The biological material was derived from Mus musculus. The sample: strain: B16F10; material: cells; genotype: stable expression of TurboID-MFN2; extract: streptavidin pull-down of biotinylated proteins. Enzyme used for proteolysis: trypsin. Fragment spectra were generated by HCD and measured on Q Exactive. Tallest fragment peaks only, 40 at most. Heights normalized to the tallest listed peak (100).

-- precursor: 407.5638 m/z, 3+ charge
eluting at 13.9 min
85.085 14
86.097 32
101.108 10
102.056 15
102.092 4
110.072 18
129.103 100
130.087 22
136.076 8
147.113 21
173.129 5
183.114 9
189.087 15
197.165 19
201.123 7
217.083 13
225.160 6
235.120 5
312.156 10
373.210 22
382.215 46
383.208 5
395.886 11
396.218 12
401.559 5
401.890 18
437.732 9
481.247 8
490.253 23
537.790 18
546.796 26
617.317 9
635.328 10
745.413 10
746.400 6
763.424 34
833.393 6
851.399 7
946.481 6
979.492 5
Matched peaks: 129.103 y1-H2O | 382.215 y6++ | 763.424 y6 | 86.097 immonium L/I | 546.796 y9++ | 490.253 y8++ | 130.087 y1-NH3 | 373.210 y6-H2O++ | 147.113 y1 | 110.072 immonium H | 537.790 b9++ | 401.890 precursor-NH3+++ | 189.087 internal-SE-CO | 102.056 immonium E | 217.083 internal-SE | 745.413 y6-H2O | 101.108 a1 | 437.732 y7-H2O++ | 183.114 internal-LS-H2O | 617.317 internal-PERPH | 481.247 y8-H2O++ | 201.123 internal-LS | 225.160 b2-NH3 | 746.400 y6-NH3 | 173.129 internal-LS-CO | 979.492 y8 | 401.559 precursor-H2O+++ | 383.208 internal-PER | 235.120 internal-PH
Likeliest peptide: KLSEPERPHK - very likely, 90%
Mods: none; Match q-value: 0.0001; Source protein: Elongin-A (Eloa, Q8CB77); Neutral mass: 1219.670 Da